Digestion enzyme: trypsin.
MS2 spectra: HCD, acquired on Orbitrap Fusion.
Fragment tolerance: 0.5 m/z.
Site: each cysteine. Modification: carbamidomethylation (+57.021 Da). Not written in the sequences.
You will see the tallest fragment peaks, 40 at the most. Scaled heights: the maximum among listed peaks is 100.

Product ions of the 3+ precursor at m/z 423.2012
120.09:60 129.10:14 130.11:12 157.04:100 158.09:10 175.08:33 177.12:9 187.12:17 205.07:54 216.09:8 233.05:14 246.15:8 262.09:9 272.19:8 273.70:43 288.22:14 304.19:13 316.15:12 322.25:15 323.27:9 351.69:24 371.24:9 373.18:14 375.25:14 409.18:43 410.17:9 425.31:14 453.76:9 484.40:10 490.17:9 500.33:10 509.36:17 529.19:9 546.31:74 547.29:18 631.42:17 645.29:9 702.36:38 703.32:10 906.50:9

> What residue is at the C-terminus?
Arginine, i.e. R.

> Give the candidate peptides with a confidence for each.
1) TMEGFGVHSFR (almost certain)

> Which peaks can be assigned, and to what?
120.09 (imm F), 157.04 (y1-H2O+), 175.08 (y1+), 205.07 (a2+), 233.05 (b2+), 273.70 (y4++), 304.19 (y2-H2O+), 322.25 (y2+), 351.69 (y6++), 409.18 (y3+), 410.17 (y3+ isotope), 425.31 (y7++), 453.76 (y8++), 509.36 (y9-H2O++), 529.19 (y4-NH3+), 546.31 (y4+), 645.29 (y5+), 702.36 (y6+), 703.32 (y6+ isotope), 906.50 (y8+)

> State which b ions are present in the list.
b2.

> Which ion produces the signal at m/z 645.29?
m/z 645.29 is identified as y5+, representing the last 5 residues (VHSFR), charge 1+.

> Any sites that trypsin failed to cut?
No missed sites.